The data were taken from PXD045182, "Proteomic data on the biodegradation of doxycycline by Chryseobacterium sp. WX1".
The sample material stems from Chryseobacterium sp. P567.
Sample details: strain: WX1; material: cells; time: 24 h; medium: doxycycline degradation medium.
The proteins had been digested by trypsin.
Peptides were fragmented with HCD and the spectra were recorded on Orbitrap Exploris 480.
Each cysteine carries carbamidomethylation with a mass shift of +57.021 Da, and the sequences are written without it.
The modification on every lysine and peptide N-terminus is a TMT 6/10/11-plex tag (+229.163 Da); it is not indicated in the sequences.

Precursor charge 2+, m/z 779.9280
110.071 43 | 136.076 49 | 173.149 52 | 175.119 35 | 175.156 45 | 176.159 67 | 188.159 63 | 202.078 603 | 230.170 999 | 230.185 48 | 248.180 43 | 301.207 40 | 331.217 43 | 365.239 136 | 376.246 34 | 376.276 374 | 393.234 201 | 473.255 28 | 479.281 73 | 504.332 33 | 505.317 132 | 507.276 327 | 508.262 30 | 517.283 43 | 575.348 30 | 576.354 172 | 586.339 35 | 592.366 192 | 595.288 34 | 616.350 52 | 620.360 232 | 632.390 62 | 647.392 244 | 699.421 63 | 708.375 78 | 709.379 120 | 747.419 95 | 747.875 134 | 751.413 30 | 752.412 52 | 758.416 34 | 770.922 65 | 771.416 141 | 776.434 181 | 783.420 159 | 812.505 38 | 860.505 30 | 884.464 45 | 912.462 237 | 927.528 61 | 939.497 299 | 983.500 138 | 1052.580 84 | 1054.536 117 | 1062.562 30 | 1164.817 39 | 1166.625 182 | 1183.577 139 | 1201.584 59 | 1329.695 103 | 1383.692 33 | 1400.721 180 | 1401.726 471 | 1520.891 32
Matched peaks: imm Y at 136.076, whole tag at 230.170, a1 at 365.239, y1 at 376.276, b1 at 393.234, a2 at 479.281, y2 at 505.317, b2 at 507.276, y3 at 576.354, a3 at 592.366, b3 at 620.360, y4 at 647.392, y5-18 at 758.416, precursor-18(2+) at 770.922, precursor-17(2+) at 771.416, y5 at 776.434, b4 at 783.420, a5 at 884.464, b5 at 912.462, y6 at 939.497, b6 at 983.500, y7 at 1052.580, b7 at 1054.536, y8 at 1166.625, b8 at 1183.577
Plausible peptides:
1. YNIYEAAEK: 0.99
PTMs: only the fixed ones
Elemental formula: C66[13C]8H113N13[15N]2O21
Monoisotopic mass: 1557.8445 Da
Precursor error: -1.9 ppm
Explained intensity: 61%
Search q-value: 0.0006
Order not shown by the fragments: none